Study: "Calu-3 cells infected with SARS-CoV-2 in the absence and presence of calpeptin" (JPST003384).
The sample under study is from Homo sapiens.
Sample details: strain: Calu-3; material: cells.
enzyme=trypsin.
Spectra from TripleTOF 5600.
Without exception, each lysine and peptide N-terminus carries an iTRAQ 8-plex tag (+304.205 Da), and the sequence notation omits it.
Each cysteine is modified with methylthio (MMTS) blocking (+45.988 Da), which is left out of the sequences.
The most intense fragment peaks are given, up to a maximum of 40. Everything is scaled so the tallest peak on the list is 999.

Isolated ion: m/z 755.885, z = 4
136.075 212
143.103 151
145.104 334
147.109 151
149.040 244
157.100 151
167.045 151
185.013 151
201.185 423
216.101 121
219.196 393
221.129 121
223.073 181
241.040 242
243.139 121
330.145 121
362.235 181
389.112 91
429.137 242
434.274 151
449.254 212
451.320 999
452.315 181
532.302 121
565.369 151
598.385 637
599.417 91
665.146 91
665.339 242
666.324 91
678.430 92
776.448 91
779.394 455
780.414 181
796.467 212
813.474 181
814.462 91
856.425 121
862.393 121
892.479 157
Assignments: b1 (362.24); y1 (451.32); b3-H2O (532.30); y2 (598.39); b4 (665.34); b5 (779.39); y4 (813.47); b6 (892.48)
Match: GSTDNLMDDIERAVDDGVNTFK
Assignment confidence: 90%
Other candidates: -
Molecular formula: C113[13C]14H206N34[15N]2O46S
Theoretical neutral mass: 3019.5018 Da
Explained intensity: 35%
From protein: T-complex protein 1 subunit theta (CCT8, P50990)
Protein positions: 379-400
Protein's organism: Homo sapiens